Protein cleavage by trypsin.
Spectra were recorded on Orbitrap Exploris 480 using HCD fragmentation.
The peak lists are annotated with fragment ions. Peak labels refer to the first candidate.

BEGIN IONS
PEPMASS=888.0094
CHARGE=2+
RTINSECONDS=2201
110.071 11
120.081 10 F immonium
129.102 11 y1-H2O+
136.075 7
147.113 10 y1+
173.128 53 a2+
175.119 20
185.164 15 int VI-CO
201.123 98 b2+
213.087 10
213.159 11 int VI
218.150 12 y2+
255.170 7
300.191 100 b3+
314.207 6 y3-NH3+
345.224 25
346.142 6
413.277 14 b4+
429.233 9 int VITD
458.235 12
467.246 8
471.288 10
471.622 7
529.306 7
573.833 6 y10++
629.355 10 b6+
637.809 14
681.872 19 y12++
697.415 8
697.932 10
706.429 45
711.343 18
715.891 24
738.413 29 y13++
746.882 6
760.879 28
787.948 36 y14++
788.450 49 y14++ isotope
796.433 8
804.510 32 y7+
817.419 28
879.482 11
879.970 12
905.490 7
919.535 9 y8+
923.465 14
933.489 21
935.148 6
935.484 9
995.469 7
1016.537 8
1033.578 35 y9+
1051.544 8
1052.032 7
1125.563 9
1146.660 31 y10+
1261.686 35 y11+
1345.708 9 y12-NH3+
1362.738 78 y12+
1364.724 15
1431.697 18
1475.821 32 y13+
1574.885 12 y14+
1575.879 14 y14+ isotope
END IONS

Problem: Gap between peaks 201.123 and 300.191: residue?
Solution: A gap of 99.068 fits valine (V), residue mass 99.068.

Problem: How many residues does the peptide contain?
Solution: It has 16 residues.

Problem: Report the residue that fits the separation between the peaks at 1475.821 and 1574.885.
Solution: Here the gap is 99.064, a match for valine (V) with its residue mass of 99.068.

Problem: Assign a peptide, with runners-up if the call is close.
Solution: TVVITDINDFRLGLAK (firm)

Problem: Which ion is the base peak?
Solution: m/z 300.191 is identified as b3+, representing the first 3 residues (TVV), charge 1+.

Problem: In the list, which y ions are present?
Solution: y1, y2, y7, y8, y9, y10, y11, y12, y13 and y14.

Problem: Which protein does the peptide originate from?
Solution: L-threonine 3-dehydrogenase (tdh, B2UMC7), residues 193 to 208.